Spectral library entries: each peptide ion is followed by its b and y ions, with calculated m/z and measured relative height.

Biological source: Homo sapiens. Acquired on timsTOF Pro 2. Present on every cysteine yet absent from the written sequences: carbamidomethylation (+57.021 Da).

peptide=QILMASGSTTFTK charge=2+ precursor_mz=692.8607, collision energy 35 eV
684.356(100) = y6
1030.487(89) = y10
828.410(87) = y8
1143.571(73) = y11
496.277(64) = y4
1137.561(62) = b11
355.234(61) = b3
597.324(32) = y5
557.312(31) = b5
741.378(29) = y7
395.229(15) = y3
1256.656(14) = y12
899.447(13) = y9
248.160(12) = y2

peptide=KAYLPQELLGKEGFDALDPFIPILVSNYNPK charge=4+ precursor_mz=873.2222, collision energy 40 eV
244.166(100) = y2
1043.546(83) = b19^2+
476.287(77) = b4
1173.623(77) = b21^2+
635.315(74) = y5
1144.636(68) = y10
1047.583(62) = y9
701.398(60) = b6
995.020(59) = b18^2+
573.340(56) = b5
880.965(51) = b16^2+
1117.081(50) = b20^2+
934.499(49) = y8
1113.630(47) = b10
572.822(44) = y10^2+
472.266(41) = b8^2+
714.398(41) = b13^2+
1217.636(32) = y22^2+
821.415(29) = y7
1056.609(28) = b9
943.525(18) = b8
521.272(14) = y4
524.295(14) = y9^2+
937.507(14) = b17^2+
363.203(13) = b3
629.364(13) = y11^2+
722.347(13) = y6

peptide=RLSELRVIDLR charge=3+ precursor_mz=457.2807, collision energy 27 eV
288.203(100) = y2
598.362(92) = b10^2+
541.819(64) = b9^2+
486.267(60) = b4
378.230(37) = b6^2+
357.224(27) = b3
403.230(22) = y3
442.787(22) = y7^2+
550.825(9) = y9^2+
484.306(8) = b8^2+
516.314(8) = y4
599.351(8) = b5
615.382(8) = y5

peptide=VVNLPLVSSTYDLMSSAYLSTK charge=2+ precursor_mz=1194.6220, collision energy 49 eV
313.187(100) = b3
335.193(58) = y3
1010.588(45) = b10
1215.593(42) = y11
682.377(38) = y6
636.408(22) = b6
1653.768(22) = y15

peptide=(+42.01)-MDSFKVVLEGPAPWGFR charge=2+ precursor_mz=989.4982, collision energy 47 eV
289.085(100) = b2
523.186(63) = b4
849.417(58) = b7
565.288(55) = y4
376.117(53) = b3
962.502(44) = b8
1228.647(40) = y11
1316.656(39) = b12
750.349(37) = b6
887.452(35) = y8
1327.716(19) = y12
662.341(18) = y5
1016.495(16) = y9
1129.579(16) = y10

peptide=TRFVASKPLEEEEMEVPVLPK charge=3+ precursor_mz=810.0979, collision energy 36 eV
244.166(100) = y2
758.886(83) = b13^2+
553.371(75) = y5
652.439(74) = y6
938.461(73) = b16^2+
790.457(72) = b7
912.522(65) = y8
357.250(62) = y3
824.406(62) = b14^2+
1086.069(60) = y19^2+
258.156(51) = b2
575.330(49) = b5
1036.522(42) = b18^2+
662.362(40) = b6
444.259(37) = b8^2+
1428.693(35) = y12
781.482(34) = y7
888.927(31) = b15^2+
1093.064(29) = b19^2+
629.843(28) = b11^2+
819.918(25) = y14^2+
1041.565(25) = y9
1299.650(24) = y11
504.293(23) = b4
694.364(21) = b12^2+
986.988(20) = b17^2+
565.322(12) = b10^2+
1258.679(11) = b11
927.482(10) = y16^2+
1170.608(10) = y10

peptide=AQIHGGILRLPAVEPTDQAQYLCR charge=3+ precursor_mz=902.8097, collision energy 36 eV
626.293(100) = y10^2+
1129.092(90) = y20^2+
530.325(77) = b10^2+
728.425(69) = b14^2+
690.814(62) = y11^2+
776.952(61) = b15^2+
740.348(58) = y12^2+
677.373(56) = b7
450.246(55) = b4
958.986(55) = y16^2+
1254.163(50) = y22^2+
370.181(49) = y5^2+
663.904(48) = b13^2+
200.103(47) = b2
827.475(47) = b16^2+
1130.098(47) = b21^2+
614.370(46) = b12^2+
1197.621(44) = y21^2+
507.267(42) = b5
578.851(42) = b11^2+
790.457(41) = b8
1154.526(37) = y9
1251.579(28) = y10
884.989(27) = b17^2+
473.783(25) = b9^2+
739.356(25) = y5
938.451(25) = y7
448.234(23) = y3
949.018(23) = b18^2+
1100.581(23) = y19^2+
611.297(22) = y4
810.393(10) = y6
1059.642(10) = b10
1326.800(10) = b13
1380.621(10) = y11

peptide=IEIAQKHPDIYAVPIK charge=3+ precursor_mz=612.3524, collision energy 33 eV
243.134(100) = b2
796.962(95) = y14^2+
640.872(93) = y11^2+
573.319(84) = b10^2+
357.250(82) = y3
508.295(82) = y9^2+
690.370(81) = b12^2+
1152.641(74) = y10
690.419(54) = y6
555.314(49) = b5
516.777(47) = b9^2+
654.851(47) = b11^2+
1015.582(46) = y9
918.529(39) = y8
1575.853(39) = b14
456.318(37) = y4
739.904(35) = b13^2+
402.255(21) = y7^2+
527.355(18) = y5
740.420(18) = y13^2+

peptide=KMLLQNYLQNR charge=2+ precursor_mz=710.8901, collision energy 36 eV
1292.678(100) = y10
289.162(96) = y2
1161.637(96) = y9
373.227(91) = b3
614.369(89) = b5
728.412(81) = b6
1048.553(63) = y8
486.311(56) = b4
807.411(51) = y6
693.368(44) = y5
935.469(37) = y7
530.305(18) = y4

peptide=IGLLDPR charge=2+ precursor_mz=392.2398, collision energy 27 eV
272.172(100) = y2
670.388(24) = y6
500.283(21) = y4
613.367(11) = y5
284.197(9) = b3